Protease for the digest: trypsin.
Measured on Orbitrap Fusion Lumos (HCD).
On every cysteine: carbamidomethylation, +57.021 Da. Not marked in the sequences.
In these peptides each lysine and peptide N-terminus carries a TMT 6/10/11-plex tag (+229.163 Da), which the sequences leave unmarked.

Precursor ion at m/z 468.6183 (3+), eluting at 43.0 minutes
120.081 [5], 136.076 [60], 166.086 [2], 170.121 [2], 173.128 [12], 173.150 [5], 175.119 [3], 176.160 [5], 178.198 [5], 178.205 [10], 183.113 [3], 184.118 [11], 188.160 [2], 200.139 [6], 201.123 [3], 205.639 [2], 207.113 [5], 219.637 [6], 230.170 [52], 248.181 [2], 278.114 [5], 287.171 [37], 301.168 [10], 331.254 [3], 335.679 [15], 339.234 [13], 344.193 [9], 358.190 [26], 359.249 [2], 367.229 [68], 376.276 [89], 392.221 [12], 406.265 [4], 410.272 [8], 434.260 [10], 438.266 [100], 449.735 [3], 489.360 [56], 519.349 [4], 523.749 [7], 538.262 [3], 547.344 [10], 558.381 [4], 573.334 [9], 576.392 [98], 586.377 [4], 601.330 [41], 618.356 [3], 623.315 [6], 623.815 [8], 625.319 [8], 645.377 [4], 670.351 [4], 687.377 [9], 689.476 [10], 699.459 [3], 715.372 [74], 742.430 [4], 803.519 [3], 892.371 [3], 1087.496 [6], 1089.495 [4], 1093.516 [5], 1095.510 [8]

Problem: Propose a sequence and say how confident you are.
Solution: HAYNISLK (secure, 99%)

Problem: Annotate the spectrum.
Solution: 136.076 imm. Y, 173.128 IS-CO internal, 183.113 IS-H2O internal, 184.118 b1++, 201.123 IS internal, 219.637 b2++, 230.170 cleaved tag, 278.114 YN internal, 301.168 b3++, 339.234 a1, 358.190 b4++, 359.249 y1-NH3, 367.229 b1, 376.276 y1, 410.272 a2, 438.266 b2, 449.735 b6-NH3++, 489.360 y2, 558.381 y3-H2O, 573.334 a3, 576.392 y3, 601.330 b3, 687.377 a4, 689.476 y4, 715.372 b4, 803.519 y5

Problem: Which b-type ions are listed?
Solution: b1, b2, b3 and b4.

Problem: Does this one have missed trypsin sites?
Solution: Missed cleavages: none.

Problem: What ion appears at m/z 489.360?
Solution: The peak at m/z 489.360 belongs to y2, i.e. the last 2 residues (LK), charge 1+.